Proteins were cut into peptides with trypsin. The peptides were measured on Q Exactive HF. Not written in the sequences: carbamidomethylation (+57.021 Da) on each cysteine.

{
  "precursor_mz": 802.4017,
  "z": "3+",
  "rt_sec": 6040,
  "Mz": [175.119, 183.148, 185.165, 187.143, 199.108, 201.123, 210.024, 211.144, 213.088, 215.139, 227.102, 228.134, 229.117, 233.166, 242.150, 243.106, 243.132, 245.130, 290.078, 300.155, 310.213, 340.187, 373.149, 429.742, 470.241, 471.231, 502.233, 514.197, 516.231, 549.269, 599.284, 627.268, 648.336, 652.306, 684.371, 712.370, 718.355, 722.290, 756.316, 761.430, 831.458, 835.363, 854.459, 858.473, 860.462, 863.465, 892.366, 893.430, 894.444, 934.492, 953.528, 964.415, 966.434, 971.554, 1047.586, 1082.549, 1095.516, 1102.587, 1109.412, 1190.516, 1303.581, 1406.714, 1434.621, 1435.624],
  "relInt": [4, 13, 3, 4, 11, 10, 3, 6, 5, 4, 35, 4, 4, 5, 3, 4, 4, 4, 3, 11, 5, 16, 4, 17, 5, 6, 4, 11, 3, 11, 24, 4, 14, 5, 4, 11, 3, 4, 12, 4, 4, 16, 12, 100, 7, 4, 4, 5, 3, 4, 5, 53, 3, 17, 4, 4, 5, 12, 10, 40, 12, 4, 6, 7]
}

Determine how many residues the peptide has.
Peptide length = 20 residues.

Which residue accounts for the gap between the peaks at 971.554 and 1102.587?
Spacing 131.033 -> methionine (M), residue mass 131.040.

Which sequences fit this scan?
1. AHPDWDIEPEIMIPLVCEIK | 99%

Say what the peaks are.
int. IP-CO 183.15 | int. EP-CO 199.11 | int. DI-CO 201.12 | int. IP 211.14 | int. PD 213.09 | int. IE-CO 215.14 | int. EP 227.10 | int. DI 229.12 | int. IE 243.13 | int. IM 245.13 | int. CE 290.08 | int. PLV 310.21 | int. IEP 340.19 | y(7)^2 429.74 | int. PLVC 470.24 | int. LVCE 502.23 | y(4) 549.27 | int. PLVCE 599.28 | y(5) 648.34 | b(11)^2 652.31 | int. PLVCEI 712.37 | b(6) 722.29 | int. PDWDIE 756.32 | y(6) 761.43 | b(7) 835.36 | y(7) 858.47 | b(8) 964.42 | y(8) 971.55 | y(9) 1102.59 | b(10) 1190.52 | b(11) 1303.58 | b(12) 1434.62 | b(12) isotope 1435.62